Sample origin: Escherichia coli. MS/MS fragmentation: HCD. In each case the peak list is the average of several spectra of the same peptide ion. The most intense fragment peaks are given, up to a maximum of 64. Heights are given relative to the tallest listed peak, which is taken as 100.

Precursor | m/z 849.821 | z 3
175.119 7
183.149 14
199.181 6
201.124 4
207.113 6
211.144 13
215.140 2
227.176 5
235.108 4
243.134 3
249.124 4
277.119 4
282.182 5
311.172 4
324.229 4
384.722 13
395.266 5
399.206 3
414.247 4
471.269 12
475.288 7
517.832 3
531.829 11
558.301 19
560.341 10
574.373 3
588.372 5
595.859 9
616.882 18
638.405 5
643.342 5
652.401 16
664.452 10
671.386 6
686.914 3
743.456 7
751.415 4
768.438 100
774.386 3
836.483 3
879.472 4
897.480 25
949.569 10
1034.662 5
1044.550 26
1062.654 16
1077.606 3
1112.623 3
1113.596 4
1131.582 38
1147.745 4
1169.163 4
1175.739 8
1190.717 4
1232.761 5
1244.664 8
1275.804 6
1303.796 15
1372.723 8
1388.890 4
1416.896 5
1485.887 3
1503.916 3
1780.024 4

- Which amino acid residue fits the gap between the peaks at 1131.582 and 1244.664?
  A residue mass of 113.084, that of leucine or isoleucine (L/I), matches the observed gap of 113.082.

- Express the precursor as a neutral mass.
  2546.441 Da, obtained as 3 × (m/z − 1.00728).

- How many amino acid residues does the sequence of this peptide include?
  A total of 25 residues.

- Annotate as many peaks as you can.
  175.119 y1 | 414.247 y4 | 471.269 y5 | 558.301 y6 | 671.386 y7 | 768.438 y8 | 384.722 y8++ | 897.480 y9 | 1044.550 y10 | 1131.582 y11 | 1244.664 y12 | 1372.723 y14 | 1112.623 y22++ | 1169.163 y23++ | 211.144 b2 | 324.229 b3 | 395.266 b4 | 664.452 b6 | 949.569 b9 | 475.288 b9++ | 1062.654 b10 | 531.829 b10++ | 1175.739 b11 | 588.372 b11++ | 1232.761 b12 | 616.882 b12++ | 1303.796 b13 | 652.401 b13++ | 1503.916 b15 | 1780.024 b17 | 751.415 y8-NH3 | 879.472 y9-H2O | 743.456 b15-H2O++ | 183.149 a2 | 1034.662 a10 | 1147.745 a11 | 1275.804 a13 | 199.181 internal LI-CO | 201.124 internal LS | 207.113 internal SF-CO | 227.176 internal LI | 235.108 internal SF | 249.124 internal FE-CO | 277.119 internal FE | 282.182 internal PLA | 399.206 internal PGML

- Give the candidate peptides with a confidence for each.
  LPLALRPGMLIGALSFEPLSGPAAR (confident)

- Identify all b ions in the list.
  b2, b3, b4, b6, b9, b10, b11, b12, b13, b15 and b17.

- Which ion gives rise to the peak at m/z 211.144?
  The identity of the m/z 211.144 peak is b2: the first 2 residues (LP), charge 1+.

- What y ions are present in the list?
  y1, y4, y5, y6, y7, y8, y9, y10, y11, y12, y14, y22 and y23.

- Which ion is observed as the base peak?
  Peak at m/z 768.438, assigned y8: the last 8 residues (PLSGPAAR), charge 1+.